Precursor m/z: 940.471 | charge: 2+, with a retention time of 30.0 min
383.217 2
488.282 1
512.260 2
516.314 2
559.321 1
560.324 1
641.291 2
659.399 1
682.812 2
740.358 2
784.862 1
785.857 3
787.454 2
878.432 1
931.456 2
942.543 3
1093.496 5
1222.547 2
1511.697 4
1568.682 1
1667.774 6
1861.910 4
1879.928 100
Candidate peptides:
1) LVVGFAAETDHVEEHAR (confidence 0.99)
Modifications: none
Chemical formula: C82H126N24O27
Theoretical neutral mass: 1878.9224 Da
Explained intensity: 88%
Cleavages seen: 10 of 16
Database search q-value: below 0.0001
Protein match: Coenzyme A biosynthesis bifunctional protein CoaBC (coaBC, A0A0H3CEG5)
Location: 321-337
Observed mass: 1878.927 Da
Fragment assignments:
y_3 383.217
y_4 512.260
b_5 516.314
y_5 641.291
y_12++ 682.812
y_6 740.358
y_14++ 784.862
parent-H2O++ 931.456
y_9 1093.496
y_10 1222.547
y_13 1511.697
y_14 1568.682
y_15 1667.774
parent 1879.928

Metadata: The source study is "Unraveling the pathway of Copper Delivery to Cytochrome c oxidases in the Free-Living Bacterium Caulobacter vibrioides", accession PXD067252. The sample under study is from Caulobacter vibrioides NA1000. Sample details: strain: NA1000; material: whole cells. The peptides come from proteins digested with trypsin. Analysis was carried out on timsTOF Pro.